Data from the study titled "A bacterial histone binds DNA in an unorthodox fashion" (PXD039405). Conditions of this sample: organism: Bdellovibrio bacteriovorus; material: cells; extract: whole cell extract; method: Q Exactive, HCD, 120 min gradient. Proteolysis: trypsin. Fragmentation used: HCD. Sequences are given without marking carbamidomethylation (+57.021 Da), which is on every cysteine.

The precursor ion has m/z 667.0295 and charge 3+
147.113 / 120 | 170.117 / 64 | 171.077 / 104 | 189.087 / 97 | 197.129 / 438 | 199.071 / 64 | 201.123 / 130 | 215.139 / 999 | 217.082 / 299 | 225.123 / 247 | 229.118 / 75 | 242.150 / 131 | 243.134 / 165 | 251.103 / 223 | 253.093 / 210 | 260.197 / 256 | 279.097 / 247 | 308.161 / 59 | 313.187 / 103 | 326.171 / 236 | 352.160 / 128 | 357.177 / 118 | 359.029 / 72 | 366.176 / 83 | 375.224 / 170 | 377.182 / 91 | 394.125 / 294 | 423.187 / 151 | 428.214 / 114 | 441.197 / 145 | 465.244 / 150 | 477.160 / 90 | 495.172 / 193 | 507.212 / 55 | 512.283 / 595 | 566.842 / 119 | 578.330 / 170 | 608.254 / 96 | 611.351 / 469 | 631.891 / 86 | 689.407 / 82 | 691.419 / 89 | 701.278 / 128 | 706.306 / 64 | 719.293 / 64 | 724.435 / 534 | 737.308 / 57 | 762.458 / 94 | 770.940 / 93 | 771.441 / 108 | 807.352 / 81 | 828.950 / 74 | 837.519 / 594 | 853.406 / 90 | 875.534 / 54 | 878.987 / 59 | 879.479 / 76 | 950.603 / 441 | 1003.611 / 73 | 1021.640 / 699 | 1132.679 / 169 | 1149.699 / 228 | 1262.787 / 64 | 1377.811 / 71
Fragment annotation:
m/z 147.113: y1 +K
m/z 260.197: y2 +L
m/z 375.224: y3 +D
m/z 512.283: y4 +H
m/z 611.351: y5 +V
m/z 724.435: y6 +L
m/z 837.519: y7 +L
m/z 950.603: y8 +L
m/z 1021.640: y9 +A
m/z 1149.699: y10 +Q
m/z 1262.787: y11 +L
m/z 631.891: y11++
m/z 1377.811: y12 +D
m/z 689.407: y12++
m/z 770.940: y13++ +Y
m/z 243.134: b2 +EL
m/z 1132.679: y10-NH3
m/z 566.842: y10-NH3++
m/z 225.123: b2-H2O
m/z 326.171: b3-H2O
m/z 441.197: b4-H2O
m/z 719.293: b6-H2O
m/z 215.139: a2
m/z 189.087: int(TD-CO)
m/z 199.071: int(TD-H2O)
m/z 201.123: int(DL-CO)
m/z 217.082: int(TD)
m/z 229.118: int(DL)
m/z 242.150: int(LQ)
m/z 251.103: int(DY-CO)
m/z 253.093: int(HD)
m/z 279.097: int(DY)
m/z 313.187: int(LQA)
m/z 352.160: int(VHD)
m/z 357.177: int(DLQ)
m/z 366.176: int(HDL)
m/z 394.125: int(DYD)
m/z 428.214: int(DLQA)
m/z 465.244: int(LVHD)
m/z 495.172: int(TDYD)
m/z 507.212: int(DYDL)
m/z 771.441: y13++ iso1
Leading candidate: ELTDYDLQALLLVHDLK (99%)
Precursor mass error: -0.3 ppm
Share of listed intensity explained: 81%
Bonds covered: 14 of 16
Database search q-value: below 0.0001
Protein: Pyruvate dehydrogenase E1 component (B9G79_16325, A0A1Z3NC53)
Residues: 272-288
Taxon: Bdellovibrio bacteriovorus
Observed mass: 1998.067 Da
Order not shown by the fragments: E1-L2, T3-D4